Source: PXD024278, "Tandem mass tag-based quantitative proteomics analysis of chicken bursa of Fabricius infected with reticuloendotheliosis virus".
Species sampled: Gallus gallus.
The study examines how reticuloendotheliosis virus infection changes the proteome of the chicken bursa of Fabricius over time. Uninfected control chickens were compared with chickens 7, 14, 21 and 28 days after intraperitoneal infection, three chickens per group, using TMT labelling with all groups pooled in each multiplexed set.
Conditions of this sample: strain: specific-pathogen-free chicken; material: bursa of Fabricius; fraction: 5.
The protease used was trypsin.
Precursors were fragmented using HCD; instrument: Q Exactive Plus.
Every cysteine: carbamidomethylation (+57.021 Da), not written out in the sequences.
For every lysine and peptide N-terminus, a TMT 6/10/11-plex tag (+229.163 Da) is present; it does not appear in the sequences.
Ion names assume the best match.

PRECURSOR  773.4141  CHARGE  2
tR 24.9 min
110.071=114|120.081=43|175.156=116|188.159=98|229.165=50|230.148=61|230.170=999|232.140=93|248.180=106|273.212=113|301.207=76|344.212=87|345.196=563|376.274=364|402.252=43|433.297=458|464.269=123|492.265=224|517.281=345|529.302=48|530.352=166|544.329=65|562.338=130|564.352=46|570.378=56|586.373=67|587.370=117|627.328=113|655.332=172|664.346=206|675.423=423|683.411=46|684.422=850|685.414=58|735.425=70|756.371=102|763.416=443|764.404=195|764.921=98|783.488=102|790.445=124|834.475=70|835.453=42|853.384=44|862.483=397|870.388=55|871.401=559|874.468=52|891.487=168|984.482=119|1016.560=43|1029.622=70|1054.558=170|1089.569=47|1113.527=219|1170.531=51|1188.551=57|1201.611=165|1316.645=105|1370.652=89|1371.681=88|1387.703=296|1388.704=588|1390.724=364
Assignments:
ion	m/z
y1 +K	376.274
y2 +G	433.297
y3 +E	562.338
y4 +L	675.423
y5 +D	790.445
y6 +T	891.487
y7 +Y	1054.558
y8 +F	1201.611
b1 +D	345.196
b2 +F	492.265
b3 +Y	655.332
b4 +T	756.371
b5 +D	871.401
b6 +L	984.482
b7 +E	1113.527
b8 +G	1170.531
y3-H2O	544.329
y6-NH3	874.468
b5-H2O	853.384
a2	464.269
a3	627.328
precursor-H2O++	764.404
immonium F	120.081
cleaved tag	230.170
Possible peptides:
1. DFYTDLEGK: near certain, 99%
PTMs: only the fixed ones; Elemental formula: C65[13C]8H110N12[15N]2O22; Precursor error: +0.5 ppm; Explained intensity: 49%; Cleavages seen: 8 of 8; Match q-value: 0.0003; Protein: Tyrosine-protein phosphatase non-receptor type 23 (PTPN23, A0A8V1ADX0); Residues: 681-689; Protein's organism: Gallus gallus; Observed mass: 1544.814 Da; Order not fixed by the main ion series: none
Probably mixed in: ATDFVVPGPGK, 2+, precursor 773.46. Ions: b2 402.252, b3 517.281, y3 530.352, y4 587.370, b4 664.346, y5 684.422, b5 763.416, y6 783.488, b6 862.483, b8 1016.560, y8 1029.622